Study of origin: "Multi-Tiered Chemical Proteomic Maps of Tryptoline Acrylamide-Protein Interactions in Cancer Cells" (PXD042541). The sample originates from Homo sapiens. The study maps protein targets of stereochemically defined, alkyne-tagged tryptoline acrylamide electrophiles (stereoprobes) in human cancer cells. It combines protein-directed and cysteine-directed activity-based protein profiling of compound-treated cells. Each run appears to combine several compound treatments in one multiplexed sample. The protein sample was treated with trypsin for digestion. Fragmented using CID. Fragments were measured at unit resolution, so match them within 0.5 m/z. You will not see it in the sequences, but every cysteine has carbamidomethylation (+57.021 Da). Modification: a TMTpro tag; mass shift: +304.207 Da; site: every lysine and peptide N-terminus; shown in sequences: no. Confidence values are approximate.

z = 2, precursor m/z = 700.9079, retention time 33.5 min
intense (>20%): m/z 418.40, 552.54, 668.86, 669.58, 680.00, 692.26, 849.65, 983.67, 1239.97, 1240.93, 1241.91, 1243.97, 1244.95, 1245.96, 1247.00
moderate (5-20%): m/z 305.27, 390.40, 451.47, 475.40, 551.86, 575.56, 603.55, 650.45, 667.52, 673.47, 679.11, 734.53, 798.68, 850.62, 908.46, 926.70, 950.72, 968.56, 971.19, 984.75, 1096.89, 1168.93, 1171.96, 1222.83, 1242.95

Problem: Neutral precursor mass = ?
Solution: Computed: 1399.801 Da. Method: (m/z − 1.00728) × 2.

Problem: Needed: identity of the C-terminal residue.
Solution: K, that is, lysine.

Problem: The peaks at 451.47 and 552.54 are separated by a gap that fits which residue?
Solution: The difference is 101.07, which corresponds to threonine (T), residue mass 101.05.

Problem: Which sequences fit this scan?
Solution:
1. LGQMDTK - very strong, 99%

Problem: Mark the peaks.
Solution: y1 = 451.47; y2 = 552.54; y3 = 667.52; y4 = 798.68; y5 = 926.70; y6 = 983.67; b1 = 418.40; b2 = 475.40; b3 = 603.55; b4 = 734.53; b5 = 849.65; b6 = 950.72; y3-17 = 650.45; a1 = 390.40; a3 = 575.56; p-18^2 = 692.26; b5 13C = 850.62; y6 13C = 984.75

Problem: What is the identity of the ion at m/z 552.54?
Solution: Assignment for m/z 552.54: y2, i.e. the last 2 residues (TK), charge 1+.

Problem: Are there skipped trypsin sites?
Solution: Zero missed sites.